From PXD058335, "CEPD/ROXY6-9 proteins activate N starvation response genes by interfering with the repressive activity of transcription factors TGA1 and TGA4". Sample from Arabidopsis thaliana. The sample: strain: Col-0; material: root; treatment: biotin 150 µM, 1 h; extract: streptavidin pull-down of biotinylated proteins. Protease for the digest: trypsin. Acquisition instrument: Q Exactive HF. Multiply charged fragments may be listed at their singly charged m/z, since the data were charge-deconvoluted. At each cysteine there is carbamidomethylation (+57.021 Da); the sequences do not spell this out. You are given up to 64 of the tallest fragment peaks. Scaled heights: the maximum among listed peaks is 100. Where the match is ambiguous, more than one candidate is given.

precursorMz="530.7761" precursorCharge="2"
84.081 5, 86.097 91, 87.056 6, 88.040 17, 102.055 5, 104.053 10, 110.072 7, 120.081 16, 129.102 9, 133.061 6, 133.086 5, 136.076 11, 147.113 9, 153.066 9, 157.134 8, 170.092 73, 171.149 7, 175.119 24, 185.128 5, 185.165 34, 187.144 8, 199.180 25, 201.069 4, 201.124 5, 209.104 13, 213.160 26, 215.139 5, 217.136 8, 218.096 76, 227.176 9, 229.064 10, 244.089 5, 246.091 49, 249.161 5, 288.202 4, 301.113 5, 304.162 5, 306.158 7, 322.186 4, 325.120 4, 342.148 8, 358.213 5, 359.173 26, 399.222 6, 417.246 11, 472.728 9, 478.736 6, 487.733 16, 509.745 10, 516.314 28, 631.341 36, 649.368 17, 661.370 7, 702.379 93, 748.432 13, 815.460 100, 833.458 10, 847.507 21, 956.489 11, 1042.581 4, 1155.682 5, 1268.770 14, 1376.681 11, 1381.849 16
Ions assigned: 175.12 [y1]; 304.16 [y2]; 417.25 [y3]; 516.31 [y4]; 631.34 [y5]; 702.38 [y6]; 815.46 [y7]; 246.09 [b2]; 359.17 [b3]; 229.06 [b2-NH3]; 342.15 [b3-NH3]; 87.06 [a1]; 218.10 [a2]; 157.13 [internal-LA-CO]; 185.13 [internal-LA]; 185.17 [internal-VI-CO]; 213.16 [internal-VI]; 399.22 [internal-LADV]; 86.10 [immonium L/I]; 88.04 [immonium D]; 102.06 [immonium E]; 104.05 [immonium M]
Best match: NMLADVIER (0.99)
Molecular formula: C44H77N13O15S | Monoisotopic mass: 1059.5383 Da | Mass error: -0.6 ppm | Cleavages seen: 7 of 8 | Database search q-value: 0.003 | Peptide ends: one end was not made by the enzyme | Order not fixed by the main ion series: N1-M2